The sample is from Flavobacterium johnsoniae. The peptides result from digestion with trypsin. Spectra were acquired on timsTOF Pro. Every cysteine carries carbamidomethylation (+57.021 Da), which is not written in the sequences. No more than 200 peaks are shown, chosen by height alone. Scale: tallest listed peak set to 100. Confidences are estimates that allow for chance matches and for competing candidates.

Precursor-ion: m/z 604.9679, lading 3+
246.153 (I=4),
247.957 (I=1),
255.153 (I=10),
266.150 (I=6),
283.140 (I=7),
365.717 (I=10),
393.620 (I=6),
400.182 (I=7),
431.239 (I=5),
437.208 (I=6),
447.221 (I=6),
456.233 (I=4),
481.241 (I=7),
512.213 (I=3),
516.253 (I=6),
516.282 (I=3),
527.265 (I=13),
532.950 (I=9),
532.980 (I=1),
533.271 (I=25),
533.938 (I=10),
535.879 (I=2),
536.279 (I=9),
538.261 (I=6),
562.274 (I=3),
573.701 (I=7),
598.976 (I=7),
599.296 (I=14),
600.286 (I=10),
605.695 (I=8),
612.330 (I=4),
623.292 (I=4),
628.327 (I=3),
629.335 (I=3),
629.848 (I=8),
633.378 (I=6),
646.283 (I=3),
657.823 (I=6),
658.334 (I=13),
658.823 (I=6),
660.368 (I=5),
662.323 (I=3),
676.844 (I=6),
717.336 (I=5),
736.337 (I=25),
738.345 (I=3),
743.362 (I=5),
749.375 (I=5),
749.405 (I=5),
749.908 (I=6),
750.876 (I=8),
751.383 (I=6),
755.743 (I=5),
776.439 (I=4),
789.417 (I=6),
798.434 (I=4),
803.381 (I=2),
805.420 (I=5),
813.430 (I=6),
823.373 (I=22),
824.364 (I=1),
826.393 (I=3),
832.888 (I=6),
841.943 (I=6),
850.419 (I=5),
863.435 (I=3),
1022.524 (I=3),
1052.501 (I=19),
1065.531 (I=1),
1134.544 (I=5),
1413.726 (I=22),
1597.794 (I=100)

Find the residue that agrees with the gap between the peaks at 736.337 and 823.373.
The gap amounts to 87.036; the matching residue is serine (S) at residue mass 87.032.

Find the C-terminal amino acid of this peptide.
R (arginine).

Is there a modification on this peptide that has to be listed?
The answer is no.

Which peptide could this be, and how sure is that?
* NTPSVYVTKSGGGFGDAR (confidence 99%)

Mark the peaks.
246.15 [y2], 283.14 [y5^2+], 400.18 [b4], 447.22 [internal PSVY], 481.24 [b5-18], 533.27 [y16^3+], 599.30 [prec-17^3+], 657.82 [y13^2+], 662.32 [b6], 736.34 [y8], 743.36 [b7-18], 750.88 [y15^2+], 751.38 [y15^2+ M+1], 823.37 [y9], 1052.50 [y11], 1134.54 [y12-17], 1413.73 [y14], 1597.79 [y16]